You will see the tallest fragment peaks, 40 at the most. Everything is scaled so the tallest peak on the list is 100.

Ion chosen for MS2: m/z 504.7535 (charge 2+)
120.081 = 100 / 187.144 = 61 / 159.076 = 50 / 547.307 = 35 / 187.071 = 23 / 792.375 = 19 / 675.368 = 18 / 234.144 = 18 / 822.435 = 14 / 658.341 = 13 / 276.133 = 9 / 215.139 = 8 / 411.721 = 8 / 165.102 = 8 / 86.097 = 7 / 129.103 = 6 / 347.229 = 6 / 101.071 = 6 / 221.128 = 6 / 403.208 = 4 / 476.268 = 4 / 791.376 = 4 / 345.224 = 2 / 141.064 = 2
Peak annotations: 234.144 y2 +SK, 347.229 y3 +L, 476.268 y4 +E, 547.307 y5 +A, 675.368 y6 +Q, 822.435 y7 +F, 411.721 y7++, 187.071 b2 +DA, 129.103 y1-H2O, 658.341 y6-NH3, 403.208 y7-NH3++, 159.076 a2, 276.133 FQ internal, 86.097 immonium L/I, 101.071 immonium Q, 120.081 immonium F
Leading candidate: DAFQAELSK
Probability: 99%
Alternative assignments: none
Modified residues: none
Chemical formula: C44H69N11O16
Theoretical neutral mass: 1007.4924 Da
Error: +0.1 ppm
Intensity explained: 75%
Bond coverage: 6 of 8
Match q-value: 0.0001
Protein: Peptide methionine sulfoxide reductase MsrA (msrA, Q88QZ8)
Protein positions: 163-171
Observed mass: 1007.492 Da
Residues whose order the peaks leave open: D1-A2, S8-K9

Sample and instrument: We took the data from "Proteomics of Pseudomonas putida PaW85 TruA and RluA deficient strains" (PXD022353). Species of origin: Pseudomonas putida KT2440. Recorded for this sample: strain: PaW85 (KT2440 isogenic); material: whole cells; genotype: wild type; medium: M9 glucose + casamino acids; time: mid-log phase. Proteins were proteolysed with trypsin. For these measurements the instrument was LTQ Orbitrap XL.